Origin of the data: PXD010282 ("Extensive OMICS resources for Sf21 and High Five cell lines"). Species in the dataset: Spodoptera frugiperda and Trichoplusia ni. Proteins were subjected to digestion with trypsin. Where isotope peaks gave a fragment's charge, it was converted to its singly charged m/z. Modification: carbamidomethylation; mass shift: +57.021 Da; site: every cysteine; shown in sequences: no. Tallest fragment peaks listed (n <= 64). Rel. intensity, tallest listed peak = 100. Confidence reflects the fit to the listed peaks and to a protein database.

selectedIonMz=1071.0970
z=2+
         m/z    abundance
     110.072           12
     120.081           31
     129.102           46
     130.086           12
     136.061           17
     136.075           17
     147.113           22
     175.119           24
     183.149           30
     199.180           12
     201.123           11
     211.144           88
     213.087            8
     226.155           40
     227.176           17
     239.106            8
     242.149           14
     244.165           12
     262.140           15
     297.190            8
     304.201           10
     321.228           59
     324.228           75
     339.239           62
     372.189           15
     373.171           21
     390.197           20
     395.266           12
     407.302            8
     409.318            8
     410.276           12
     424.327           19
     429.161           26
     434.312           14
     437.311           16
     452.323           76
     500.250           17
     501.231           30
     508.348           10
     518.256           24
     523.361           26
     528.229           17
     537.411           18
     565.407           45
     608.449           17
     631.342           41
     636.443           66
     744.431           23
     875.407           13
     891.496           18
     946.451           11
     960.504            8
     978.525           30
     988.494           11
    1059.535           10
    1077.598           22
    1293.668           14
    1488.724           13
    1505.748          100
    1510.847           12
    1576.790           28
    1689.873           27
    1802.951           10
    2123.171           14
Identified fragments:
147.113	y1 +K
262.140	y2 +D
390.197	y3 +Q
518.256	y4 +Q
631.342	y5 +L
744.431	y6 +L
891.496	y7 +F
978.525	y8 +S
1077.598	y9 +V
1293.668	y11 +TD
1505.748	y13 +PD
1576.790	y14 +A
1689.873	y15 +I
1802.951	y16 +I
226.155	b2 +KP
339.239	b3 +L
452.323	b4 +I
565.407	b5 +I
636.443	b6 +A
1510.847	b14
129.102	y1-H2O
130.086	y1-NH3
372.189	y3-H2O
373.171	y3-NH3
500.250	y4-H2O
501.231	y4-NH3
1488.724	y13-NH3
321.228	b3-H2O
434.312	b4-H2O
424.327	a4
537.411	a5
608.449	a6
183.149	internal PL-CO
199.180	internal LI-CO
211.144	internal PL
213.087	internal PD
227.176	internal LI
242.149	internal LQ
324.228	internal PLI
395.266	internal IIAP
429.161	internal PDTD
437.311	internal PLII
508.348	internal PLIIA
528.229	internal PDTDV
120.081	immonium F
Peptide: KPLIIAPDTDVSFLLQQDK
Confidence: 0.99
Error: +0.7 ppm
Organism: Spodoptera frugiperda
Neutral mass: 2140.179 Da